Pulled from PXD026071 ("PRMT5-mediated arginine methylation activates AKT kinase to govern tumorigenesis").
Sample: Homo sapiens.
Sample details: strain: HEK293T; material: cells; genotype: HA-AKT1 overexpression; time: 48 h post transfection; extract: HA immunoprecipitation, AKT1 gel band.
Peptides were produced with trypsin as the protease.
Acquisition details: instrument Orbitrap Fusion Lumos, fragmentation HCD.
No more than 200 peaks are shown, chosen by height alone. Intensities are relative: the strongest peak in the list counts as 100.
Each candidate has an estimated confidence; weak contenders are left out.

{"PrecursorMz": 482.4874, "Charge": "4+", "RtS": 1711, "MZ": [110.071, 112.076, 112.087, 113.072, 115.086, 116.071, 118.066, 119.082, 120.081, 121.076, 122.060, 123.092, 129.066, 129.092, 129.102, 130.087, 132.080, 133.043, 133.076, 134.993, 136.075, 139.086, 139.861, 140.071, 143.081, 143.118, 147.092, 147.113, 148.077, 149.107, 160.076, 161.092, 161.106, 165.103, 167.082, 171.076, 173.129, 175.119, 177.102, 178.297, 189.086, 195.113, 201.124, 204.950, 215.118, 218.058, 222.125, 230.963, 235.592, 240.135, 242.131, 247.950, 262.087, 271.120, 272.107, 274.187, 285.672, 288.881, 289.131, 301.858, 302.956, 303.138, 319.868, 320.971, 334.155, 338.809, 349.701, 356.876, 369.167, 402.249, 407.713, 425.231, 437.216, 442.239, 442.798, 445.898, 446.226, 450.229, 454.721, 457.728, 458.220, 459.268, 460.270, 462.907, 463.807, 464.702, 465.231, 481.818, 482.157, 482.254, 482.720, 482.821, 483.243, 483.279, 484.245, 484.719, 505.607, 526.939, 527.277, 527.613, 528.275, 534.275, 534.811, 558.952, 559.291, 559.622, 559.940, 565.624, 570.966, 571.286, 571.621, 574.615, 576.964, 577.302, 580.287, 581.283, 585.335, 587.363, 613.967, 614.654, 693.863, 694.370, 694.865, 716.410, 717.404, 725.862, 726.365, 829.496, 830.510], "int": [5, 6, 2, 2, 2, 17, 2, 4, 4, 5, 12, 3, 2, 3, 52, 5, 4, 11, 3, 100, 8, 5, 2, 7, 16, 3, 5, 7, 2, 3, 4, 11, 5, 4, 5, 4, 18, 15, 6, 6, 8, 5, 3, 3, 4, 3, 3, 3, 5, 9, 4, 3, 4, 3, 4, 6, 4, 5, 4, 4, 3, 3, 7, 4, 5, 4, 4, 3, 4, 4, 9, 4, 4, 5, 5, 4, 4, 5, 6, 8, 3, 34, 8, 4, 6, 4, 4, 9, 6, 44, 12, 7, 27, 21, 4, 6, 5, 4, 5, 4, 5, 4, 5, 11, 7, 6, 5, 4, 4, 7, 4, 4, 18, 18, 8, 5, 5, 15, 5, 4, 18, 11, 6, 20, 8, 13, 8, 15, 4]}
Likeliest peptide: STC[+57.0215]KGC[+57.0215]M[+15.9949]EKIEKGQVR (firm)
Modifications: carbamidomethylation on C3, carbamidomethylation on C6 and oxidation on M7
Formula: C76H135N25O27S3
Monoisotopic mass: 1925.9121 Da
Matched intensity: 26%
Protein match: Poly [ADP-ribose] polymerase 1 (PARP1, P09874)
Precursor neutral mass: 1925.920 Da
Interpreted peaks:
112.09 → imm R-NH3
133.04 → imm C(cam)
161.09 → a2
171.08 → b2-H2O
175.12 → y1
189.09 → b2
274.19 → y2
285.67 → y5-NH3^2+
319.87 → y8^3+
349.70 → y6-H2O^2+
402.25 → y3
442.24 → y4-NH3
459.27 → y4
460.27 → y4 iso1
465.23 → y11^3+
526.94 → y13^3+
527.28 → y13^3+ iso1
527.61 → y13^3+ iso2
534.81 → y9-H2O^2+
580.29 → y14^3+
587.36 → y5
613.97 → y15^3+
693.86 → y12-CH4SO^2+
694.37 → y12-CH4SO^2+ iso1
694.87 → y12-CH4SO^2+ iso2
716.41 → y6
725.86 → y12^2+
726.37 → y12^2+ iso1
829.50 → y7